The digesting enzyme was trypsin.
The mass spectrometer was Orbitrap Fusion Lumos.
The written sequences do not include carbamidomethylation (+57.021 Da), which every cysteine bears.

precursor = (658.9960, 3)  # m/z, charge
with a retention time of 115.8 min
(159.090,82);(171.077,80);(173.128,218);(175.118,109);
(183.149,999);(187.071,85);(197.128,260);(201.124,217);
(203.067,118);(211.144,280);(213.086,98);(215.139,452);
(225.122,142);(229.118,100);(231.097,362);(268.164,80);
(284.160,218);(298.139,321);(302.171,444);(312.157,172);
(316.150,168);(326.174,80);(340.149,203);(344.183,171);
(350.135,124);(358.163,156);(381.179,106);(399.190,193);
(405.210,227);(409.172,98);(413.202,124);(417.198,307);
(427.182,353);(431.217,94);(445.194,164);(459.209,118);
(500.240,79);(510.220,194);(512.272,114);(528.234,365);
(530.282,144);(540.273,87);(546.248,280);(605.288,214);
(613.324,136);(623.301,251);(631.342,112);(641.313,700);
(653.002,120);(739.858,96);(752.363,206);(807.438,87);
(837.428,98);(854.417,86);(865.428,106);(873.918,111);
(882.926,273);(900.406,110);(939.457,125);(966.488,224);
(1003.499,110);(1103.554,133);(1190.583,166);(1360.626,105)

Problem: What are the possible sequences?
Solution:
* PLGETSSLSHTLFAESGNK (0.99)

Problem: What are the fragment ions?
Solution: a2 at 183.149; b2 at 211.144; b3 at 268.164; y4 at 405.210; y6 at 605.288; parent-H2O+++ at 653.002; y7 at 752.363; y16++ at 854.417; y8 at 865.428; y17-H2O++ at 873.918; y17++ at 882.926; y18++ at 939.457; y9 at 966.488; y10 at 1103.554; y11 at 1190.583

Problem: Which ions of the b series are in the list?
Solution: b2 and b3.